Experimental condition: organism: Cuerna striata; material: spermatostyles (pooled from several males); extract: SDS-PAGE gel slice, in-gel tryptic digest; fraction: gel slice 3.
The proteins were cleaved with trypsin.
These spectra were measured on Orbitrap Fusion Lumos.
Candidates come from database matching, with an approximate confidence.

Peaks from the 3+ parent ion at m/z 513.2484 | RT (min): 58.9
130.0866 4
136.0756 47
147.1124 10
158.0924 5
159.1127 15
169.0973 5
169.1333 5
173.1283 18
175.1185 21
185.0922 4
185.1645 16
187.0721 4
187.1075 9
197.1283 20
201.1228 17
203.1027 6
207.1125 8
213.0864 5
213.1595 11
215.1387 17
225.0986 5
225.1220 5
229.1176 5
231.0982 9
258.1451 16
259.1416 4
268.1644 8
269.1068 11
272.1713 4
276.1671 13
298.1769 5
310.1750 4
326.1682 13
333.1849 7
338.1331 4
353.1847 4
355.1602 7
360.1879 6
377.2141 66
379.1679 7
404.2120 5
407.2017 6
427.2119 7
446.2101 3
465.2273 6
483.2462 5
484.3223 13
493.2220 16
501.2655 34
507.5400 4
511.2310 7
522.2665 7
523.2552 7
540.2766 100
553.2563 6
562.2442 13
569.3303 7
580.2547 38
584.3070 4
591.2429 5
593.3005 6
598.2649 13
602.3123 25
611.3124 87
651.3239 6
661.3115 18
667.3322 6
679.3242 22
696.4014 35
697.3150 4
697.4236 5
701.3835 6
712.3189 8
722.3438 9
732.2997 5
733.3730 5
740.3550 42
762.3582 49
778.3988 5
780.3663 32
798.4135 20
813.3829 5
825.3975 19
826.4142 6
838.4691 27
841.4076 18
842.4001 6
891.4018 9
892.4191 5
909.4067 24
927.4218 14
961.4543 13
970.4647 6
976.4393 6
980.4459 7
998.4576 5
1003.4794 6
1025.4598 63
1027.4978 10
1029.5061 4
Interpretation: EIMHSVTEAYTTR
Estimated probability: 99%
Alternative assignments: none
Formula: C65H104N18O23S; Calculated monoisotopic mass: 1536.7242 Da; Mass error: -0.6 ppm; Intensity explained: 54%; Bonds covered: 9 of 12; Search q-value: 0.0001; From protein: Fibrous sheath-interacting protein 2 (g.27574, A0A1B6EJS3); Location: 364-376
Assignments: [(136.0756, "immonium Y"), (158.0924, "y1-NH3"), (159.1127, "int(SV-CO)"), (169.0973, "int(SV-H2O)"), (173.1283, "int(VT-CO)"), (175.1185, "y1"), (185.0922, "int(TT-H2O)"), (187.1075, "int(SV)"), (201.1228, "int(VT)"), (203.1027, "int(TT)"), (213.0864, "int(TE-H2O)"), (215.1387, "a2"), (225.0986, "int(HS)"), (225.1220, "b2-H2O"), (231.0982, "int(TE)"), (259.1416, "y2-NH3"), (269.1068, "int(MH)"), (276.1671, "y2"), (360.1879, "y3-NH3"), (377.2141, "y3"), (493.2220, "b4-H2O"), (511.2310, "b4"), (522.2665, "y4-H2O"), (523.2552, "y4-NH3"), (540.2766, "y4"), (580.2547, "b5-H2O"), (593.3005, "y5-H2O"), (598.2649, "b5"), (611.3124, "y5"), (679.3242, "b6-H2O"), (722.3438, "y6-H2O"), (740.3550, "y6"), (780.3663, "b7-H2O"), (841.4076, "y7"), (909.4067, "b8-H2O"), (927.4218, "b8"), (970.4647, "a9"), (980.4459, "b9-H2O"), (998.4576, "b9"), (1027.4978, "y9")]